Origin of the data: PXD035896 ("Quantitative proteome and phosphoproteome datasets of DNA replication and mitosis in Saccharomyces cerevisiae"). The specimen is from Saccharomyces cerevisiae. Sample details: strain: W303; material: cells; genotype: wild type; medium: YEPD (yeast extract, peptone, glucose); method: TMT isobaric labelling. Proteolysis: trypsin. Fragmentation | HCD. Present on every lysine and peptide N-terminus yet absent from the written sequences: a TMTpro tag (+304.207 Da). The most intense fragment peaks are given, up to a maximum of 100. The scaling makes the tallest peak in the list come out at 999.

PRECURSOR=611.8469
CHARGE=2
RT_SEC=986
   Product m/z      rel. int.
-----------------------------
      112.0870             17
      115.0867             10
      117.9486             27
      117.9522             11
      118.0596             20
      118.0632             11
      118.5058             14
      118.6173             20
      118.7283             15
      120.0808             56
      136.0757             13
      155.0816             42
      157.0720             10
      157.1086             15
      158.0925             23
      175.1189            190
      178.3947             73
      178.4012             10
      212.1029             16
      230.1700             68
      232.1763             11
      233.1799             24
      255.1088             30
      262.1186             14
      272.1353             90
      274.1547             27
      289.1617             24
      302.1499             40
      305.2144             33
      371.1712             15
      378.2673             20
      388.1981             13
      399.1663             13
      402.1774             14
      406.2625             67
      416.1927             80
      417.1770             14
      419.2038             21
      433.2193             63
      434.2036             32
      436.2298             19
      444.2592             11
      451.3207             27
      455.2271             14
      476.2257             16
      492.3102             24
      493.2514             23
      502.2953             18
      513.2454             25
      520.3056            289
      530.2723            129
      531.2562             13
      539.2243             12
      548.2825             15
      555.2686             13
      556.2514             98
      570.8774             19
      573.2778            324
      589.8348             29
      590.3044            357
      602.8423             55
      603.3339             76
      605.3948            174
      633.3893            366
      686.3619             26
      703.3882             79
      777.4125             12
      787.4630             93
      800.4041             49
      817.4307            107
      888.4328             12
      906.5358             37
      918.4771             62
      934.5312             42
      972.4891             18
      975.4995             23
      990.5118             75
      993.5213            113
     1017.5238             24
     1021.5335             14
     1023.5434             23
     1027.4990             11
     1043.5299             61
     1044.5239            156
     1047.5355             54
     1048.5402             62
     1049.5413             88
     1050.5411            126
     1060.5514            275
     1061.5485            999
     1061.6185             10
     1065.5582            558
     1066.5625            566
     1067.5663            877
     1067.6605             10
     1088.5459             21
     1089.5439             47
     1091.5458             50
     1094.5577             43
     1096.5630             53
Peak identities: 112.0870 is imm(R-NH3), 120.0808 is imm(F), 157.1086 is y1-H2O, 158.0925 is y1-NH3, 175.1189 is y1, 272.1353 is y2-NH3, 289.1617 is y2, 302.1499 is int PGF, 305.2144 is whole tag, 378.2673 is a1, 406.2625 is b1, 416.1927 is int PGFN, 419.2038 is y3-NH3, 436.2298 is y3, 476.2257 is y4-NH3, 492.3102 is a2, 493.2514 is y4, 502.2953 is b2-H2O, 520.3056 is b2, 573.2778 is y5-NH3, 590.3044 is y5, 602.8423 is parent-H2O^2, 603.3339 is parent-NH3^2, 605.3948 is a3, 633.3893 is b3, 686.3619 is y6-NH3, 703.3882 is y6, 787.4630 is b5, 800.4041 is y7-NH3, 817.4307 is y7, 906.5358 is a6, 934.5312 is b6
Match: TNIPGFNR
Assignment confidence: 99%
Not ruled out: none found
Modified residues: only the fixed ones | Formula: C48[13C]7H88N14[15N]2O15 | Calculated monoisotopic mass: 1221.6791 Da | Matched intensity: 34% | Measured neutral mass: 1221.679 Da